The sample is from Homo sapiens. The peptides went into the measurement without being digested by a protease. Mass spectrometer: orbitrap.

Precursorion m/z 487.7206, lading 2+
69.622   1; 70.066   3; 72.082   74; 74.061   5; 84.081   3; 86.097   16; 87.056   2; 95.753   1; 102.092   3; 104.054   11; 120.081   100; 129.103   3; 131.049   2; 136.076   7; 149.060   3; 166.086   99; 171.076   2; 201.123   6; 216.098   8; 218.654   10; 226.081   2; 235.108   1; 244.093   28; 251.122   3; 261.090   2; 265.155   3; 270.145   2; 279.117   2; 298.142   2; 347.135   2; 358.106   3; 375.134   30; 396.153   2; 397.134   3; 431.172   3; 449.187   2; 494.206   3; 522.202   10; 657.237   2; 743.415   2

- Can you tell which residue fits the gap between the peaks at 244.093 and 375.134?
  The gap equals 131.041 and corresponds to methionine (M), which has a residue mass of 131.040.

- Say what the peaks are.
  120.081 -> immonium F, 166.086 -> y1, 72.082 -> immonium V, 375.134 -> b3, 244.093 -> b2, 104.054 -> immonium M, 522.202 -> b4, 216.098 -> a2, 201.123 -> TV internal, 74.061 -> immonium T, 251.122 -> MF-CO internal, 494.206 -> a4, 265.155 -> y2, 358.106 -> b3-NH3, 347.135 -> a3, 226.081 -> b2-H2O, 279.117 -> MF internal, 87.056 -> a1, 261.090 -> EM internal, 235.108 -> FS internal

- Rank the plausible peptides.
  1. NEMFSTVF - 98%

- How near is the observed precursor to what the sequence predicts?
  The expected m/z is 487.7180, making the error +5.3 ppm.

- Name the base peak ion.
  At m/z 120.081: immonium F, corresponding to the immonium ion of phenylalanine.

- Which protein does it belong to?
  V-type proton ATPase 116 kDa subunit a 1 (ATP6V0A1, Q93050), residues 437 to 444.

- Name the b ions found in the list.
  b2, b3 and b4.